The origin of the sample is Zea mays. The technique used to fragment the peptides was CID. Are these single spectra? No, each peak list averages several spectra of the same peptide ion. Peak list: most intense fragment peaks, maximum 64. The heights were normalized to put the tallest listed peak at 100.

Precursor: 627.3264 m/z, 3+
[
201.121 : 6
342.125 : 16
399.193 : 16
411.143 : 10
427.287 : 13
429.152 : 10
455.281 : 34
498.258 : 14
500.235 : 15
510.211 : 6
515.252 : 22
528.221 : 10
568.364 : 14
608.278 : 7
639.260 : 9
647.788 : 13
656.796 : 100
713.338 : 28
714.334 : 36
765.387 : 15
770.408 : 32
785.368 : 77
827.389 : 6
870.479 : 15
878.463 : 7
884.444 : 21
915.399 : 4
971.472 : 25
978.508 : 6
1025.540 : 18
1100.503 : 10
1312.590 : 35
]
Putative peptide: ILDLIPDESVASEVHDK 99%
Modifications: none; Formula: C82H134N20O30; Explained intensity: 75%
Fragment ions: [(656.796, "y12 2+"), (785.368, "y7"), (714.334, "y6"), (1312.590, "y12"), (455.281, "b4"), (713.338, "y13 2+"), (971.472, "y9"), (884.444, "y8"), (399.193, "y3"), (342.125, "internal PDE"), (568.364, "b5"), (498.258, "y4"), (427.287, "a4"), (647.788, "y12-H2O 2+"), (429.152, "internal PDES"), (1100.503, "y10"), (528.221, "internal PDESV"), (608.278, "y11 2+"), (978.508, "b9-H2O"), (827.389, "y15 2+")]